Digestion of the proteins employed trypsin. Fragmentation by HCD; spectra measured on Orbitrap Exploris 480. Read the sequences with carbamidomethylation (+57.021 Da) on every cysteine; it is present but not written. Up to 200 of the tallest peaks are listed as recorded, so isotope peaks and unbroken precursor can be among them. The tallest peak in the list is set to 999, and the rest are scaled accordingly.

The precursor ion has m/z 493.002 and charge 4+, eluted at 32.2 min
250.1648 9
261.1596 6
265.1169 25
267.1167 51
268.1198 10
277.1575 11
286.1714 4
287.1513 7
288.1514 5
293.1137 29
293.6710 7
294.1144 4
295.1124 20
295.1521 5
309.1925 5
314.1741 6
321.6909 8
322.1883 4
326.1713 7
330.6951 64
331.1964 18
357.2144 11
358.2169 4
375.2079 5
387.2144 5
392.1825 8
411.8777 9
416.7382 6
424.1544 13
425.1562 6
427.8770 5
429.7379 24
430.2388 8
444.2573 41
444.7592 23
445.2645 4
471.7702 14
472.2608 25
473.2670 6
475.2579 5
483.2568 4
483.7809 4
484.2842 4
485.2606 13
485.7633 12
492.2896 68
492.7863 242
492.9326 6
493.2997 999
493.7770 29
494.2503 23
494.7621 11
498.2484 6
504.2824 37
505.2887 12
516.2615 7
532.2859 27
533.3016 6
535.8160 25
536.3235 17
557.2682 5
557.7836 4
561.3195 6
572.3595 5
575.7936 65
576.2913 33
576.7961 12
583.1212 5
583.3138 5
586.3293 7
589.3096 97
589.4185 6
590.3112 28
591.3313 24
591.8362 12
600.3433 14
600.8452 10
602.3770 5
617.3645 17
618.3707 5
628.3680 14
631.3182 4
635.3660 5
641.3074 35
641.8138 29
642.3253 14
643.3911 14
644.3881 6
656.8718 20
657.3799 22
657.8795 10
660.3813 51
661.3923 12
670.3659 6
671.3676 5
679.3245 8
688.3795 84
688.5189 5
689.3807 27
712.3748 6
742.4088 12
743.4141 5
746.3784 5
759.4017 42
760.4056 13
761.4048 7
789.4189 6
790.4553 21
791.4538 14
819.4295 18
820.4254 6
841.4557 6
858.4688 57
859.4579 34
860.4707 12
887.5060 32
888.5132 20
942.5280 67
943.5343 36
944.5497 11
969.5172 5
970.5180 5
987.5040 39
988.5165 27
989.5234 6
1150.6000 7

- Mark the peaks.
  286.1714 [b2-H2O+]; 287.1513 [b2-NH3+]; 375.2079 [y3+]; 392.1825 [YEV internal]; 424.1544 [MYE internal]; 425.1562 [MYE internal isotope]; 427.8770 [y10+++]; 429.7379 [y7++]; 430.2388 [y7++ isotope]; 472.2608 [y4+]; 473.2670 [y4+ isotope]; 485.2606 [y8-H2O++]; 485.7633 [y8-H2O++ isotope]; 516.2615 [EVMR internal]; 532.2859 [b4+]; 575.7936 [y9++]; 576.2913 [y9++ isotope]; 576.7961 [y9++ 2nd isotope]; 589.3096 [b5+]; 590.3112 [b5+ isotope]; 628.3680 [y5+]; 641.3074 [y10++]; 641.8138 [y10++ isotope]; 660.3813 [a6+]; 670.3659 [b6-H2O+]; 671.3676 [b6-H2O+ isotope]; 688.3795 [b6+]; 689.3807 [b6+ isotope]; 759.4017 [y6+]; 760.4056 [y6+ isotope]; 761.4048 [y6+ 2nd isotope]; 819.4295 [b7+]; 820.4254 [b7+ isotope]; 841.4557 [y7-NH3+]; 858.4688 [y7+]; 969.5172 [y8-H2O+]; 970.5180 [y8-H2O+ isotope]; 987.5040 [y8+]

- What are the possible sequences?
  FRIDGVMYEVMRPPMK
Confidence in the match: 99%
Runners-up: none

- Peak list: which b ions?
  b4, b5, b6 and b7.